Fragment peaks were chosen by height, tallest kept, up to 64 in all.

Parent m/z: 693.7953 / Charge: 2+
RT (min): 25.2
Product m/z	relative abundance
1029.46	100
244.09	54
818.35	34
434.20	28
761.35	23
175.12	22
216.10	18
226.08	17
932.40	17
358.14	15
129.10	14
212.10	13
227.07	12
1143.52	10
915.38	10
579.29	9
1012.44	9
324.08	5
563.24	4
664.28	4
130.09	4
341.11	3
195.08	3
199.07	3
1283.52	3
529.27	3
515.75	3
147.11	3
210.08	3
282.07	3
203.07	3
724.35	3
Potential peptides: {"NENPNGPTEGSDR": 0.99}
Mods: none
Molecular formula: C53H83N19O25
Monoisotopic mass: 1385.5807 Da
Explained intensity: 87%
Source protein: Lysophosphatidic acid receptor 1 (Lpar1, P61794)
Residues: 331-343
Taxon: Rattus norvegicus
Observed mass: 1385.576 Da
Residues whose order the peaks leave open: N1-E2, G10-D12
Marked peaks: y1 (175.12), y4 (434.20), y5 (563.24), y6 (664.28), y7 (761.35), y8 (818.35), y9 (932.40), y10 (1029.46), y11 (1143.52), b2 (244.09), b3 (358.14), y9-NH3 (915.38), y10-NH3 (1012.44), b2-H2O (226.08), b2-NH3 (227.07), b3-NH3 (341.11), a2 (216.10), int SD (203.07), int NP (212.10)

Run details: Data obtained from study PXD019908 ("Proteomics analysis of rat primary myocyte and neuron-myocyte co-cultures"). organism=Rattus norvegicus. The proteins had been digested by trypsin. Tandem mass spectra were obtained on Q Exactive.